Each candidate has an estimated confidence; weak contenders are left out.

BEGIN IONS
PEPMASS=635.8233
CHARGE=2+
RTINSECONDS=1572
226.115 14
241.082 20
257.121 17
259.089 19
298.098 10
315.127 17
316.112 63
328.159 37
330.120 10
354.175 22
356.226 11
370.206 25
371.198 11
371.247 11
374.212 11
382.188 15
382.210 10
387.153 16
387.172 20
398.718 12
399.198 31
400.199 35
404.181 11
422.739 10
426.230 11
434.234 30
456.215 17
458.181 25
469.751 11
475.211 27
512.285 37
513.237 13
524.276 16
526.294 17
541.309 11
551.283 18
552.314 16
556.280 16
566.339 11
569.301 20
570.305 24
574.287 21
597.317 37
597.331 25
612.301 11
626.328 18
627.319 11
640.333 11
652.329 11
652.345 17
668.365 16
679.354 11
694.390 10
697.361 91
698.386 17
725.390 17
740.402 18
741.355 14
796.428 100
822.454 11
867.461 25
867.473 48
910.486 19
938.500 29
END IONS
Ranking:
- AGAAGALGGAVAAGQE [high, 99%]
Modified residues: none; Formula: C52H87N17O20; Precursor mass error: +0.6 ppm; Backbone bonds with an ion: 9 of 15; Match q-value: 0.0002; Source protein: OAR protein (CCNA_00974, A0A0H3C6X0); Protein positions: 519-534; Measured neutral mass: 1269.632 Da; Cleavage: one end was not made by the enzyme
Annotated peaks:
mz,ion
259.089,y_2-NH3
315.127,y_3-H2O
316.112,y_3-NH3
328.159,b_5
387.153,y_4-NH3
399.198,b_6
404.181,y_4
458.181,y_5-NH3
475.211,y_5
512.285,b_7
541.309,a_8
551.283,b_8-H2O
556.280,y_6-H2O
569.301,b_8
574.287,y_6
626.328,b_9
627.319,precursor-NH3^2
679.354,b_10-H2O
697.361,b_10
741.355,y_9-H2O
796.428,b_11
867.473,b_12
938.500,b_13

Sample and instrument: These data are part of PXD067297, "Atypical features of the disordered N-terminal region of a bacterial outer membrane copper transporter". Sample from Caulobacter vibrioides NA1000. Recorded for this sample: strain: NA1000; medium: PYE. Protease used: trypsin. Acquired on timsTOF Pro.